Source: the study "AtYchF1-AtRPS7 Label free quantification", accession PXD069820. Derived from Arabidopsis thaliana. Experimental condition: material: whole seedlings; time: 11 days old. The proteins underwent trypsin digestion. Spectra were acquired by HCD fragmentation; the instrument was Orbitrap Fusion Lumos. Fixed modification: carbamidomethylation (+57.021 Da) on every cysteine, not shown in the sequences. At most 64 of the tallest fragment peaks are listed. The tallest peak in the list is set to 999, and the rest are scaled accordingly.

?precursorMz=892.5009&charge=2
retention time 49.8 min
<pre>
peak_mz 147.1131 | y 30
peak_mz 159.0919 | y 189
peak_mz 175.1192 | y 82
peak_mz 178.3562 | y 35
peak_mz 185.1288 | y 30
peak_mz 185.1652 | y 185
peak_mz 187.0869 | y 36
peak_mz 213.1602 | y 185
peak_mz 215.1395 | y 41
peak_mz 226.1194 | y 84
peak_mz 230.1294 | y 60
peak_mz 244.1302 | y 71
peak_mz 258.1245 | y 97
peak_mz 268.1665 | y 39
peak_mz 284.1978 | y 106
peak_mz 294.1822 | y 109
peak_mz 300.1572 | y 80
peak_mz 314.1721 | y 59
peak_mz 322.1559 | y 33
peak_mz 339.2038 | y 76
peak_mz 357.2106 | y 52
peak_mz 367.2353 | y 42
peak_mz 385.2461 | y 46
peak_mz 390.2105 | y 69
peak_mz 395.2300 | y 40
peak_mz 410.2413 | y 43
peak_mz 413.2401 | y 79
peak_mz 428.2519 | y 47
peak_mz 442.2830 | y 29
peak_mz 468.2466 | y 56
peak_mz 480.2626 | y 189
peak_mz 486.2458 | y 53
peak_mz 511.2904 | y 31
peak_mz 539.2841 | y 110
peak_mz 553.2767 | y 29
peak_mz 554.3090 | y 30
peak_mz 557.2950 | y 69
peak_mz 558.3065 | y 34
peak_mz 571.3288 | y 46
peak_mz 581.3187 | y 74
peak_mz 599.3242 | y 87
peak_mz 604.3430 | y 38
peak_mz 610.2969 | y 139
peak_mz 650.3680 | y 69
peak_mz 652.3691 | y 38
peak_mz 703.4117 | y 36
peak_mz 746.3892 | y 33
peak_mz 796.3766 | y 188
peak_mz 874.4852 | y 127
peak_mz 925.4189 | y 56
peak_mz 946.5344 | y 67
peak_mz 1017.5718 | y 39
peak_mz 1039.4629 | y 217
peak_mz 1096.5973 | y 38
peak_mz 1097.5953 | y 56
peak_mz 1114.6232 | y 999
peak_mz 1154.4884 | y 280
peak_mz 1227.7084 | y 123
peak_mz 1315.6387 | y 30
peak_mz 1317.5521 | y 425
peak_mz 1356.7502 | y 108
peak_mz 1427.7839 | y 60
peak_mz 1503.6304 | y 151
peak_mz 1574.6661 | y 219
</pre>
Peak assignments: 175.1192 (y1), 604.3430 (y6), 703.4117 (y7), 946.5344 (y10), 1017.5718 (y11), 1114.6232 (y12), 1227.7084 (y13), 1356.7502 (y14), 1427.7839 (y15), 244.1302 (b3), 357.2106 (b4), 428.2519 (b5), 557.2950 (b6), 1097.5953 (y12-NH3), 226.1194 (b3-H2O), 339.2038 (b4-H2O), 410.2413 (b5-H2O), 539.2841 (b6-H2O), 652.3691 (b7-H2O), 314.1721 (internal LAE), 511.2904 (internal PAGSVV)
Proposed peptides:
* AATLAELPAGSVVGTASLR: 99%
Modifications: none
Formula: C77H134N22O26
Precursor neutral mass: 1782.987 Da
Cleavage: one end was not made by the enzyme